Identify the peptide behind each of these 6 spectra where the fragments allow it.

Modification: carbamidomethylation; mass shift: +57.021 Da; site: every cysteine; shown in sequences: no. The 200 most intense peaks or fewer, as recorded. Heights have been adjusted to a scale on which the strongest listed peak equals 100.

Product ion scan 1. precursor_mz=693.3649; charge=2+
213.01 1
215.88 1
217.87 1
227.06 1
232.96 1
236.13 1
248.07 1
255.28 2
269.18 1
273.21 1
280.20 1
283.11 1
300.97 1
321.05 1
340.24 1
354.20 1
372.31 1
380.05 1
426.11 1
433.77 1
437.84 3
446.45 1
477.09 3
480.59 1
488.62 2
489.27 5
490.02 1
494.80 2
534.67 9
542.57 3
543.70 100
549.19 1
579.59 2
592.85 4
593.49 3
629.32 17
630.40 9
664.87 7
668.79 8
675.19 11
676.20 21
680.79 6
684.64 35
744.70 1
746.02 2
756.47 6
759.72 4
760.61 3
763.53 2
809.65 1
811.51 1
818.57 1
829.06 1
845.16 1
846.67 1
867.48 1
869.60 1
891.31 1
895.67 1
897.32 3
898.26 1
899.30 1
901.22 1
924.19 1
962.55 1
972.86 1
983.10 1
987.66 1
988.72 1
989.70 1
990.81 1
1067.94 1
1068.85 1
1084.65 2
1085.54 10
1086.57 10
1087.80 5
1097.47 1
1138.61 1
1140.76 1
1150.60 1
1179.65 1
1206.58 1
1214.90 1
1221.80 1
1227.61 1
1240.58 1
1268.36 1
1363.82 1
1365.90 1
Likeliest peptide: GGSVPPQHHPSGPK(+4.03)
ID confidence: near certain, 99%
Molecular formula: C60H88[2H]4N20O18 | Error: +0.2 ppm | Explained intensity: 53% | Order not fixed by the main ion series: G2-S3, P6-Q7, P10-K14
Ion assignments: {"543.70": "y10++", "684.64": "parent-H2O++", "1085.54": "y10+", "534.67": "y10-H2O++ or y10-NH3++", "664.87": "y13++", "489.27": "y5+", "592.85": "y11++", "477.09": "b6-H2O+", "897.32": "b9+", "763.53": "y7+", "494.80": "y9++", "898.26": "b9+ M+1"}

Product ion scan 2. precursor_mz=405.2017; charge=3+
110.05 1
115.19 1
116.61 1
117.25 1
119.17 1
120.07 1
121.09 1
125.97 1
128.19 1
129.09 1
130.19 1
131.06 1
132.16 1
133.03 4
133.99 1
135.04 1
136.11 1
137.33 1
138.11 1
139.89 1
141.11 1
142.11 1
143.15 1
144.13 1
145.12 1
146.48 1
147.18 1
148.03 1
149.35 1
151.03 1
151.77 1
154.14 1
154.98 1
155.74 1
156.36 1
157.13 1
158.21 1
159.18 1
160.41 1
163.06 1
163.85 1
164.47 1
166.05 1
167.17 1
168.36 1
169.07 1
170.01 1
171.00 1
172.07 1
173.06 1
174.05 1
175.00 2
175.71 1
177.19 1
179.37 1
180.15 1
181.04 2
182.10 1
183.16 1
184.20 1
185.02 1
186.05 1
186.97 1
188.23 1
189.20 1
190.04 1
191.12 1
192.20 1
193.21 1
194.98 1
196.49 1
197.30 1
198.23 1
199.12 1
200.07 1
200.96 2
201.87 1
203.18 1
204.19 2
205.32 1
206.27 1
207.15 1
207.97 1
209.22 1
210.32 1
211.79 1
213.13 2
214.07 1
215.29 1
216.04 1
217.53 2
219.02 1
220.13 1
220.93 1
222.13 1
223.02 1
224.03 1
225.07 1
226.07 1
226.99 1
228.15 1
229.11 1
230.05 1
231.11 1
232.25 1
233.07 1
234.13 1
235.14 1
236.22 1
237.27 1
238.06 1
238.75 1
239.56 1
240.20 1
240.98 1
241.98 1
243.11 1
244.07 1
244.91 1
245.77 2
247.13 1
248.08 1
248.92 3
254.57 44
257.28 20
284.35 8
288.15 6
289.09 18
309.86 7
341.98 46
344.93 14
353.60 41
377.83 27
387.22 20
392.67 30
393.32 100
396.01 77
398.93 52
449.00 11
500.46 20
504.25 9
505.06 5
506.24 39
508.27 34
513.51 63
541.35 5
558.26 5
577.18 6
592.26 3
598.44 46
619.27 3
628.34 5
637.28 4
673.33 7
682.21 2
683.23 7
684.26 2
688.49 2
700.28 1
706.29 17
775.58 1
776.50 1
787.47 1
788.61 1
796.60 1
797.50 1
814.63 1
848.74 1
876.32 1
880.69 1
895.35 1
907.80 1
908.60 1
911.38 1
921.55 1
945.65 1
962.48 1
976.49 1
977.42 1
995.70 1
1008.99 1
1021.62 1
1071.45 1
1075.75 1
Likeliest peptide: IHNPDEPETR(+6.02)
ID confidence: long shot, 25%
Ion assignments: {"254.57": "y4++", "353.60": "b6++", "508.27": "y4+", "289.09": "b5++", "706.29": "b6+", "344.93": "b6-H2O++", "577.18": "b5+", "637.28": "y5+", "619.27": "y5-H2O+", "181.04": "y1+"}

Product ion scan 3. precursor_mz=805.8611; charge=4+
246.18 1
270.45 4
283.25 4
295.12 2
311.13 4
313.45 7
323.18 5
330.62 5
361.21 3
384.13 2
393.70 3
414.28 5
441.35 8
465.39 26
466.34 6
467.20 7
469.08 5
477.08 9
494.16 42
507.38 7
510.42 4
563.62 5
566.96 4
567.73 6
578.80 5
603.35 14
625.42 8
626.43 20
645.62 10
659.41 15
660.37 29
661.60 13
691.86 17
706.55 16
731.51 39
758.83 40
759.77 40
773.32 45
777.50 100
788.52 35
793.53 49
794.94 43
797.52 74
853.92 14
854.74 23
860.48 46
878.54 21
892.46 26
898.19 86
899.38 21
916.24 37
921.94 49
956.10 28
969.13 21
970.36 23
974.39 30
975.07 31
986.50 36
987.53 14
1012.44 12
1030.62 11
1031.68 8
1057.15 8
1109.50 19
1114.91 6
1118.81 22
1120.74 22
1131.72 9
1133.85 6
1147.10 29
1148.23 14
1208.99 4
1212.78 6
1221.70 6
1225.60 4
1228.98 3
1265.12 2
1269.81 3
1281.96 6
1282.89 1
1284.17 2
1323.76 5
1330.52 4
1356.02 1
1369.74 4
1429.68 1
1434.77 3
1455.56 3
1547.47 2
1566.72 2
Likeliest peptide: DGQGTAGGHGSGGGQR(+6.02)PGGGHGSGGGQGPGDGHGSGGGK(+4.03)
ID confidence: very likely, 90%
Molecular formula: C117[13C]6H184[2H]4N52O51 | Error: -0.5 ppm | Explained intensity: 23% | Order not fixed by the main ion series: D1-Q3, G4-A6, G7-G20, G22-Q27, G30-D31, H33-K39
Ion assignments: {"898.19": "y33+++", "797.52": "b29+++", "986.50": "y12+", "974.39": "y36+++", "660.37": "y8+", "465.39": "y11++", "854.74": "b31+++", "603.35": "y7+", "987.53": "y12+ M+1", "330.62": "y8++", "283.25": "b3-H2O+", "1566.72": "y19+", "1429.68": "y18+"}

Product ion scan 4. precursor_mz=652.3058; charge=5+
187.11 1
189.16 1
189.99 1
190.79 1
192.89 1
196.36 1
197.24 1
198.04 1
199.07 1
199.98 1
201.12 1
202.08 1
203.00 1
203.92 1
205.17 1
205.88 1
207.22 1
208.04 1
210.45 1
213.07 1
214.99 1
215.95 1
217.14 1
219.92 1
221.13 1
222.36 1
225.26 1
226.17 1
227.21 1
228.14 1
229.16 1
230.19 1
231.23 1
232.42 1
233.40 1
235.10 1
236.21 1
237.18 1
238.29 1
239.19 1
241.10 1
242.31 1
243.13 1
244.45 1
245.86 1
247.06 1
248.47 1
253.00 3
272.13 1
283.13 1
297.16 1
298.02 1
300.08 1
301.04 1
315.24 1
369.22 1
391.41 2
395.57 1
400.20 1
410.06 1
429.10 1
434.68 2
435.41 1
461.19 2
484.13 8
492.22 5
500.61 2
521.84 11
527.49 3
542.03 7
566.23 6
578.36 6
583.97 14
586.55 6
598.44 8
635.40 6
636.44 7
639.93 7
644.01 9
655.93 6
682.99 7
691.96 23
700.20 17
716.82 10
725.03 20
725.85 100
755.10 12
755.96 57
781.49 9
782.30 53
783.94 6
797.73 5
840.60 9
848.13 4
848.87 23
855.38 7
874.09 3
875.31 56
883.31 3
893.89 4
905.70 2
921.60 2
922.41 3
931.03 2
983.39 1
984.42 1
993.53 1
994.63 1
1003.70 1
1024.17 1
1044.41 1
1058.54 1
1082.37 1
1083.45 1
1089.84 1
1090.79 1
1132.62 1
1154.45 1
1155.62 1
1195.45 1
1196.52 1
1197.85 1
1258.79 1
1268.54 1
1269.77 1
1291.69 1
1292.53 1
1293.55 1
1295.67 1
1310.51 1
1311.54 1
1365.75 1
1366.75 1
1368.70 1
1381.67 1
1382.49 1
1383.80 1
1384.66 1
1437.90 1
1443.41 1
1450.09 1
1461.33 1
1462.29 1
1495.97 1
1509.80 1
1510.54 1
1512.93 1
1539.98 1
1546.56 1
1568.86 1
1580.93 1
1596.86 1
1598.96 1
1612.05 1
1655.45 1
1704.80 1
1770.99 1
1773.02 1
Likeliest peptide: DHMVTM(+15.99)HDVLDAQWLYDNHK(+4.03)DESYLR(+6.02)
ID confidence: toss-up, 55%
Other candidates: DHM(+15.99)VTMHDVLDAQWLYDNHK(+4.03)DESYLR(+6.02) (toss-up, 45%)
The doubt is over which residue is modified.
Ion assignments, taking the likeliest candidate: {"725.85": "y11++ or y17+++", "875.31": "y13++", "782.30": "y12++", "583.97": "y13+++ or b5+", "755.10": "b13++", "644.01": "y10++", "598.44": "b10++", "542.03": "b9++", "586.55": "y9++", "655.93": "b11++", "797.73": "y19+++", "492.22": "b8++", "253.00": "b2+"}

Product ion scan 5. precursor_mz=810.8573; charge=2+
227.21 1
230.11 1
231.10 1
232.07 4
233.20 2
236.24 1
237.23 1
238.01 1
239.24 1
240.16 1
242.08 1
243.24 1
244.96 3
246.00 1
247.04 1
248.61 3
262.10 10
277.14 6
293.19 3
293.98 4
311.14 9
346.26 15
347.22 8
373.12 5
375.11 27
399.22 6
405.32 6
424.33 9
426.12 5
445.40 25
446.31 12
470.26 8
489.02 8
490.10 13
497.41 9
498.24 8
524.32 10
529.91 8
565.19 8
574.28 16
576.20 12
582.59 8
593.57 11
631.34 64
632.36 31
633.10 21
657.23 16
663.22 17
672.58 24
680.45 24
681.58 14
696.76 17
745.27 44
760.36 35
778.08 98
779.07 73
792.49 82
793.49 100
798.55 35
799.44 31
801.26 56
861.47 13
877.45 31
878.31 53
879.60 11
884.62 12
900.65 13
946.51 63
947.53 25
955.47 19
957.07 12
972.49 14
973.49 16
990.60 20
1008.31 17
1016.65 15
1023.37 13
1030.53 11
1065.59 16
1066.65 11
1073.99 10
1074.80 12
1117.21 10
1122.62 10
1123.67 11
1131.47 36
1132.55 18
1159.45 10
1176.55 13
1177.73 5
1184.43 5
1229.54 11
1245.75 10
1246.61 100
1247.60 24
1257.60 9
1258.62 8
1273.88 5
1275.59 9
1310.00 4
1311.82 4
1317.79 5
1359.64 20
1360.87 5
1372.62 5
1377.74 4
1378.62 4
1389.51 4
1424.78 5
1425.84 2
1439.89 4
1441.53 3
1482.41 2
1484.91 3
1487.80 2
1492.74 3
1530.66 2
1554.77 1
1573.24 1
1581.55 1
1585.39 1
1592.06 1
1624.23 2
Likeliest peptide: M(+15.99)NIN(+0.98)GQWEGEVNGR
ID confidence: near certain, 99%
Molecular formula: C66H101N21O25S | Error: +0.1 ppm | Explained intensity: 37% | Order not fixed by the main ion series: M1-N2, G5-Q6, G13-R14
Ion assignments: {"1246.61": "y11+", "631.34": "y6+", "946.51": "y8+", "1131.47": "y10+", "760.36": "y7+", "632.36": "y6+ M+1", "375.11": "b3+", "947.53": "y8+ M+1", "445.40": "y4+", "1247.60": "y11+ M+1", "680.45": "y12++", "1359.64": "y12+", "1132.55": "y10+ M+1", "657.23": "b6-H2O+", "574.28": "y5+", "973.49": "b8-NH3+", "346.26": "y3+", "972.49": "b8-H2O+", "861.47": "b7+", "1176.55": "b10+", "490.10": "b4+", "1229.54": "y11-NH3+", "1159.45": "b10-NH3+", "262.10": "b2+", "1275.59": "b11+", "1257.60": "b11-H2O+", "1258.62": "b11-H2O+ M+1", "1372.62": "b12-NH3+", "1177.73": "b10+ M+1", "232.07": "y2+", "1389.51": "b12+", "244.96": "b2-NH3+"}

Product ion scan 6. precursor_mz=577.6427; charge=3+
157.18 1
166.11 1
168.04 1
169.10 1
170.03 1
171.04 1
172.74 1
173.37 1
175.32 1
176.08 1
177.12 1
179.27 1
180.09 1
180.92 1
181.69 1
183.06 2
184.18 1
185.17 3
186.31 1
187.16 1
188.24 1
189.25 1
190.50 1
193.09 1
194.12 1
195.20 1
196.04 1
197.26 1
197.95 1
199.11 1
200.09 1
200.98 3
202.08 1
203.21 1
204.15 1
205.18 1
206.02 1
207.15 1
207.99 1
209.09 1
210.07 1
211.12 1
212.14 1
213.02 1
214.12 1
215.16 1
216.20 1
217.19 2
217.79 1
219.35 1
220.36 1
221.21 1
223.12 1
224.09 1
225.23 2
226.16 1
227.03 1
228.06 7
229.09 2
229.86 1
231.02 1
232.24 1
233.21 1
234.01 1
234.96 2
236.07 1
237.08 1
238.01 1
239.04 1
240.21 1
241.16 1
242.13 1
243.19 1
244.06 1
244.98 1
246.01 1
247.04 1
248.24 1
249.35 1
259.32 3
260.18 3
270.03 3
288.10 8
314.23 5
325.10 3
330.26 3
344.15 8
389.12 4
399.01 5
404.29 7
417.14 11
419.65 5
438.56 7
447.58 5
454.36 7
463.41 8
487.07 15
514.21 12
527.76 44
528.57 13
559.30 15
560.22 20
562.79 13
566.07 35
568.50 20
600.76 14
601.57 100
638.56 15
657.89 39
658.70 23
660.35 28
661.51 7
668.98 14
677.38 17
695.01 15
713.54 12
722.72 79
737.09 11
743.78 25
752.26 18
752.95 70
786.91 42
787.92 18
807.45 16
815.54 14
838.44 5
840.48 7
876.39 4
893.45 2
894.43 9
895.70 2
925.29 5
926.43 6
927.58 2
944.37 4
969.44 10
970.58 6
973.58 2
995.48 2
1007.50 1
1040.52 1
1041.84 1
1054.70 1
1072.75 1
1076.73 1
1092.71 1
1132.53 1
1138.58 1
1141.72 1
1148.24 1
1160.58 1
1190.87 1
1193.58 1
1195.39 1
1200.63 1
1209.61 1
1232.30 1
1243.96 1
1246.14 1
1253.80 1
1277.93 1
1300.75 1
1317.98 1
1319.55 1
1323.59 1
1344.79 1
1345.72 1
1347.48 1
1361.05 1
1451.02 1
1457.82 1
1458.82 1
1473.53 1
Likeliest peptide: TGEEIFGTIGMR(+6.02)PNAK(+4.03)
ID confidence: very likely, 90%
Molecular formula: C68[13C]6H117[2H]4N21O24S | Error: -0.2 ppm | Explained intensity: 40% | Order not fixed by the main ion series: G7-K16
Ion assignments: {"601.57": "y11++", "722.72": "y13++", "527.76": "y10++", "786.91": "y14++", "657.89": "y12++", "560.22": "b11-H2O++ or b11-NH3++", "677.38": "b6+", "815.54": "y15++", "713.54": "y13-H2O++", "417.14": "b4+", "288.10": "b3+", "399.01": "b4-H2O+", "389.12": "a4+", "270.03": "b3-H2O+"}

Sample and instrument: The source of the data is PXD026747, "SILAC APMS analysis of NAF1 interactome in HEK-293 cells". Species sampled: Homo sapiens. For digestion, trypsin was used. Mass spectrometer used: LTQ Orbitrap Elite. Fragment masses are of low resolution, good to about 0.5 m/z.